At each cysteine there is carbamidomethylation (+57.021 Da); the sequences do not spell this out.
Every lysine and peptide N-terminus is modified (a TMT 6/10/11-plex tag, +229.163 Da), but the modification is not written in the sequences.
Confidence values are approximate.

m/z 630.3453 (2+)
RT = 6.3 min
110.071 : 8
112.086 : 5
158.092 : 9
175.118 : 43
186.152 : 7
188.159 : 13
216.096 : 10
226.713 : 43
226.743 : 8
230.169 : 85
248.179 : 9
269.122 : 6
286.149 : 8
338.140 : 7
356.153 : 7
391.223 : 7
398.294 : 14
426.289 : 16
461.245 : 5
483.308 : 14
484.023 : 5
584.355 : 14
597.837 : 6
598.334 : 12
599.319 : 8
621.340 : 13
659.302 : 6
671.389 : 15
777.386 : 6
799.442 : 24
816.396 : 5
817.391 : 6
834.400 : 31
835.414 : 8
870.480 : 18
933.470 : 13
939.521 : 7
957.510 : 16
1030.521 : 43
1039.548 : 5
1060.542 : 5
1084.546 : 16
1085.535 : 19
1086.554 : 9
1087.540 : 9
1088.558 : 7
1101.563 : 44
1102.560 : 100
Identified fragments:
175.118: y1
461.245: y4
777.386: y7
834.400: y8
933.470: y9
426.289: b2
483.308: b3
584.355: b4
671.389: b5
799.442: b6
870.480: b7
957.510: b8
158.092: y1-NH3
286.149: y2-NH3
659.302: y6-NH3
816.396: y8-H2O
398.294: a2
621.340: precursor-H2O²⁺
112.086: imm(R-NH3)
230.169: whole tag
835.414: y8 M+1
First choice: PVGTSQASQR [very strong, 99%]
Modified residues: only the fixed ones
Chemical formula: C49[13C]4H91N16[15N]O18
Matched intensity: 46%
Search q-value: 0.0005
Measured neutral mass: 1258.676 Da
Residues the ladder does not order: none

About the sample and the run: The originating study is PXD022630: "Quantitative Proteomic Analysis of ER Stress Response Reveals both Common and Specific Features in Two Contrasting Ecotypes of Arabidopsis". Origin (species): Arabidopsis thaliana. The study compares the proteome response to endoplasmic reticulum stress, induced by tunicamycin, in seedlings of two Arabidopsis ecotypes (Col and Ler) differing in stress sensitivity, with a bzip28 bzip60 double mutant in the Col background as a further control. Untreated and treated seedlings were analysed in three biological replicates using TMT isobaric labelling, so each run holds a mix of conditions. The sample: material: whole seedlings. Cleaved with trypsin. The instrument was Q Exactive, and the fragmentation method was HCD.